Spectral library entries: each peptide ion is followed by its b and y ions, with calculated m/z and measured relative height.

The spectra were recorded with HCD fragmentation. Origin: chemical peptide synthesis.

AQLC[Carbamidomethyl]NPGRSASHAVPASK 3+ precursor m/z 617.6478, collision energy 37
147.113 7 y1
200.103 49 b2
234.145 28 y2
305.182 9 y3
313.187 5 b3
355.203 4 y7++
398.719 1 y8++
402.235 100 y4
501.303 7 y5
572.340 7 y6
587.261 2 b5
632.841 9 y13++
640.302 5 b12++
675.820 4 b13++
689.863 5 y14++
709.399 2 y7
725.354 1 b14++
769.878 9 y15++
796.431 2 y8
826.420 9 y16++
1055.505 2 b10
1142.537 4 b11

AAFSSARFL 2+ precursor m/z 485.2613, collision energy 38
132.102 4 y1
143.081 14 b2
279.170 5 y2
290.150 2 b3
435.271 5 y3
506.309 14 y4
593.341 50 y5
680.373 100 y6
691.352 3 b7
827.441 37 y7
898.478 6 y8

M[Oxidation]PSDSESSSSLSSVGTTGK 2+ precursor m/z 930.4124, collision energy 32
147.113 7 y1
204.134 26 y2
245.095 42 b2
305.182 44 y3
332.127 9 b3
406.230 22 y4
447.154 17 b4
463.251 100 y5
534.186 9 b5
562.320 29 y6
649.352 39 y7
663.229 8 b6
736.384 67 y8
750.261 6 b7
837.293 4 b8
849.468 26 y9
856.895 26 y18++
924.325 2 b9
936.500 36 y10
1011.357 3 b10
1023.532 41 y11
1110.564 48 y12
1124.441 3 b11
1197.596 69 y13
1211.473 3 b12
1326.638 22 y14
1413.670 37 y15
1528.697 21 y16
1615.729 19 y17
1712.782 7 y18